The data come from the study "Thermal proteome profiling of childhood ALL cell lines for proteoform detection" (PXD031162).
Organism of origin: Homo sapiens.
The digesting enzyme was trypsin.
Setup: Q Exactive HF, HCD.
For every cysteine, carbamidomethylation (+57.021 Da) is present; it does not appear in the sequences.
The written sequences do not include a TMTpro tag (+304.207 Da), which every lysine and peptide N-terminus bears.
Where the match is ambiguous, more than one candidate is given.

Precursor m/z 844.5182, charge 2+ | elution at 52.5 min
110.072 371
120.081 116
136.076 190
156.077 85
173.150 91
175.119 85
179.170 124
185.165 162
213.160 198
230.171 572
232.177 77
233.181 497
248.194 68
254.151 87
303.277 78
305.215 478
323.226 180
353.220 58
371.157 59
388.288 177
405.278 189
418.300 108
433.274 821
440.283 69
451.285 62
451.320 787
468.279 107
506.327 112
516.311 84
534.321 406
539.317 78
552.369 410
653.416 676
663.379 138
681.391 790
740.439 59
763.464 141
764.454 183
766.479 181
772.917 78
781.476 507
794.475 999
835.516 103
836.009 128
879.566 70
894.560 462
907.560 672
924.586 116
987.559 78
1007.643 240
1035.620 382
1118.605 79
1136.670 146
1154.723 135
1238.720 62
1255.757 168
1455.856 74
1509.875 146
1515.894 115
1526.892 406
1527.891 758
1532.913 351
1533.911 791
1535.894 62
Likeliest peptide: QTFLLQTTK (0.99)
Modified residues: only the fixed ones | Molecular formula: C65[13C]14H132N14[15N]4O21 | Calculated mass: 1687.0166 Da | Bonds covered: 8 of 8 | Protein match: Metastasis-associated protein MTA2 (MTA2, O94776) | Taxon: Homo sapiens | Measured neutral mass: 1687.022 Da
Fragment matches:
b4	794.475
b1	433.274
b3	681.391
y1	451.320
y3	653.416
b5	907.560
y4	781.476
whole tag	305.215
y5	894.560
y2	552.369
b2	534.321
b6	1035.620
y6	1007.643
a1	405.278
y4-NH3	764.454
a4	766.479
y8	1255.757
b7	1136.670
y4-H2O	763.464
b3-H2O	663.379
y7	1154.723
parent-NH3(2+)	836.009
imm. F	120.081
a2	506.327
parent-H2O(2+)	835.516
b2-H2O	516.311
a5	879.566